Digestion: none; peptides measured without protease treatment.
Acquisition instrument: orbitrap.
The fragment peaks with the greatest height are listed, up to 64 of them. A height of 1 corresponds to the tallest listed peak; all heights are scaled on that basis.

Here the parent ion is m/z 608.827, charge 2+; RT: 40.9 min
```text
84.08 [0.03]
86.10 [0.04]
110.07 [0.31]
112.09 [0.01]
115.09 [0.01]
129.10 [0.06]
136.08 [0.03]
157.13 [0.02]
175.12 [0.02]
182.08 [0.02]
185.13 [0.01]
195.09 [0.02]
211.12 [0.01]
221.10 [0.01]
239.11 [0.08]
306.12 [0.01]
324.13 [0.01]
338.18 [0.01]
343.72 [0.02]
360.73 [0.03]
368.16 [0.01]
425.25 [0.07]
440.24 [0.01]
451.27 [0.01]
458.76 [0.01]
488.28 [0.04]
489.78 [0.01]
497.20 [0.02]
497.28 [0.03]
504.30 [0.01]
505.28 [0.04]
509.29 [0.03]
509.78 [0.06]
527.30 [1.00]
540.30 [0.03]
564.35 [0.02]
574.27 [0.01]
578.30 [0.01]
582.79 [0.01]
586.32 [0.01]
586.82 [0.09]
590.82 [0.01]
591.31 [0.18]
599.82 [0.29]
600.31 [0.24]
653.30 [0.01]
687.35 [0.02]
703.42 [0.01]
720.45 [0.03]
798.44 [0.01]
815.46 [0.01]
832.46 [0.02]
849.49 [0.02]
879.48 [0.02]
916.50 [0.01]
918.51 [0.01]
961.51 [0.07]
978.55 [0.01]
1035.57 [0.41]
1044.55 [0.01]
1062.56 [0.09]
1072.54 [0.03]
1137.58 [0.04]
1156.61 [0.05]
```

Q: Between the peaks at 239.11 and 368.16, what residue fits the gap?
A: They sit 129.05 apart, and that matches glutamate (E) (residue mass 129.04).

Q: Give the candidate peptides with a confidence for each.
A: HTEERLLRY
Assignment confidence: 99%
Next best: -

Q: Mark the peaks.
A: 1035.57 is b8, 110.07 is imm. H, 599.82 is parent-H2O^2+, 600.31 is parent-NH3^2+, 1062.56 is y8-NH3, 239.11 is b2, 425.25 is y6^2+, 961.51 is y7-NH3, 509.78 is b8-NH3^2+, 86.10 is imm. L/I, 136.08 is imm. Y, 540.30 is y8^2+, 360.73 is y5^2+, 720.45 is y5, 509.29 is b8-H2O^2+, 497.20 is b4, 832.46 is y6-NH3, 564.35 is y4, 849.49 is y6, 182.08 is y1, 879.48 is b7, 368.16 is b3, 211.12 is a2, 451.27 is y3, 440.24 is b7^2+, 221.10 is b2-H2O, 653.30 is b5, 338.18 is y2, 703.42 is y5-NH3, 112.09 is imm. R-NH3, 489.78 is y7^2+, 978.55 is y7

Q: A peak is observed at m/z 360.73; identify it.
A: m/z 360.73 is identified as y5^2+, representing the last 5 residues (RLLRY), charge 2+.